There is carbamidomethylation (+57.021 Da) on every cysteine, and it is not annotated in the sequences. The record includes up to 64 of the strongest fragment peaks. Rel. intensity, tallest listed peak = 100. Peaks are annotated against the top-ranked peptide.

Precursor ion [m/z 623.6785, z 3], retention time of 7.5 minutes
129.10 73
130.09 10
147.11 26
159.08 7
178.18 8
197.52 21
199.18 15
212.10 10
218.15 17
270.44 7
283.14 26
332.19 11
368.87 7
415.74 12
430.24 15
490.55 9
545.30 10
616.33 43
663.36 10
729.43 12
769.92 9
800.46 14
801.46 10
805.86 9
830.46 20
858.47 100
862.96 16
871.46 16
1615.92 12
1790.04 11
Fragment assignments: y1 +K (147.11) | y2 +A (218.15) | y3 +N (332.19) | y6 +AAA (545.30) | y7 +A (616.33) | y8 +I (729.43) | y9 +A (800.46) | b7 (858.47) | y1-H2O (129.10) | y1-NH3 (130.09) | int PN (212.10) | int PNA (283.14)
Putative peptide: KQNRPPHPNAIAAAANAK (confidence 90%)
PTMs: none | Molecular formula: C80H133N29O23 | Calculated monoisotopic mass: 1868.0129 Da | Precursor mass error: +0.4 ppm | Bond coverage: 8 of 17 | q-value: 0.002 | Precursor neutral mass: 1868.014 Da | Stretches of unproven order: K1-H7, P8-N9

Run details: Sample from Sordaria macrospora. Sample conditions: strain: R19027 (wild type); genotype: wild type; genome: PRJNA391581; material: mycelium; time: 7 days; medium: BMM liquid medium; method: trypsin digestion, pH 8. Digestion protease: trypsin.